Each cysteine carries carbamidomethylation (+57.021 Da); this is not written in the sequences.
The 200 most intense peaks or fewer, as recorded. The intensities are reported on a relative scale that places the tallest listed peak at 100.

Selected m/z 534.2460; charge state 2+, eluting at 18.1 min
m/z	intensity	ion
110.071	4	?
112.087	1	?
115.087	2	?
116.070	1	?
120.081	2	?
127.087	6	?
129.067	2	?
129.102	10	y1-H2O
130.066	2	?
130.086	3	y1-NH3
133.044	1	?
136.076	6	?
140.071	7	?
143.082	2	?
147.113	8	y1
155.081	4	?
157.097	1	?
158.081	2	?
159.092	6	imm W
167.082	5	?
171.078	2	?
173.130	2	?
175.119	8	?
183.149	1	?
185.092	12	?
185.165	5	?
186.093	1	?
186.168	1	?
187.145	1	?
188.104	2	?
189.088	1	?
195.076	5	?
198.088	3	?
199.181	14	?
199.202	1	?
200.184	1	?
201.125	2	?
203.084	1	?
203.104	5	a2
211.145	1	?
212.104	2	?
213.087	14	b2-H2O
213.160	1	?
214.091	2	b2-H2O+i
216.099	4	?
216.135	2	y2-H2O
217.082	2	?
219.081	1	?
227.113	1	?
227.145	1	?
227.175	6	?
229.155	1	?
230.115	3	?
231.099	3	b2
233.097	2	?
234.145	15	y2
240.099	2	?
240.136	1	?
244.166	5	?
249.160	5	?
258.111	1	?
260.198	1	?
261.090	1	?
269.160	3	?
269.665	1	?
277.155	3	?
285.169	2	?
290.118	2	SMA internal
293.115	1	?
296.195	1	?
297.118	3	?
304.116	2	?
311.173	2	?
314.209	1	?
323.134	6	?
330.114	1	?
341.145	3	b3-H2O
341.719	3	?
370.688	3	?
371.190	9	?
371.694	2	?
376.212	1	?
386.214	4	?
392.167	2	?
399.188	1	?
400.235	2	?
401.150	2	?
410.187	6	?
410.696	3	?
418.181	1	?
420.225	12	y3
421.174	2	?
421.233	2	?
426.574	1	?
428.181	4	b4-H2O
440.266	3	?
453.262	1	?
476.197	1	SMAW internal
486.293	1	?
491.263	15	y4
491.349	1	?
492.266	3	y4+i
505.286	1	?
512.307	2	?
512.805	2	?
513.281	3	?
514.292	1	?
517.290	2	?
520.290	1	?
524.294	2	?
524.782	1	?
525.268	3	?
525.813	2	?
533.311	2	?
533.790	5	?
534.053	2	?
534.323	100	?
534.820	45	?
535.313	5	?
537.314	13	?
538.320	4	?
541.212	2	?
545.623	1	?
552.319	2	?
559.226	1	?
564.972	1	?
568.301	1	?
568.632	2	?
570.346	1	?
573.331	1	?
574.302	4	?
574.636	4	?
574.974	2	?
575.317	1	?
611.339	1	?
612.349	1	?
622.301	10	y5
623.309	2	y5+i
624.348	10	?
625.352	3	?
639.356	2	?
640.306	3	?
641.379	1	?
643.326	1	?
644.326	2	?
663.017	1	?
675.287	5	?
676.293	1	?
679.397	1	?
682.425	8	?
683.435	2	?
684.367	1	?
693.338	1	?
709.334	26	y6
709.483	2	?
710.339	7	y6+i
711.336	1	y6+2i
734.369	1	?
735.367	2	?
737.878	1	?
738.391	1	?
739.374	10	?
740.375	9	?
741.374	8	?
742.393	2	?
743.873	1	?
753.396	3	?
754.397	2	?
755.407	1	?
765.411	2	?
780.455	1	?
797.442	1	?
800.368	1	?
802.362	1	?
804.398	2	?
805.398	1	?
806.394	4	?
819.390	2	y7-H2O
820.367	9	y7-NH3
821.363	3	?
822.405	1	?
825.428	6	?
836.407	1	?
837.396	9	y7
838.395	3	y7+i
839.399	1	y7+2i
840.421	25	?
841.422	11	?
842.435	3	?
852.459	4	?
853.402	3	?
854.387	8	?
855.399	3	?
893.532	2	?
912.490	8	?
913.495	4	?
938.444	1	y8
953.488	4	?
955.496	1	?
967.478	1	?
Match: ETQSMAWSK, 99%
Modifications: none
Formula: C45H70N12O16S
Theoretical neutral mass: 1066.4753 Da
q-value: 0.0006
Organism: Mus musculus
Measured neutral mass: 1066.477 Da
Order not shown by the fragments: none

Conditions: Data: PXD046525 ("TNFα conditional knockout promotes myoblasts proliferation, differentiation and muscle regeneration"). The sample was taken from Mus musculus. Recorded for this sample: material: primary myoblasts; genotype: floxed control (Tnf flox); time: 2 days differentiation; extract: cytoplasmic protein fraction. Digested with trypsin. MS instrument: Orbitrap Exploris 480 | fragmentation: HCD.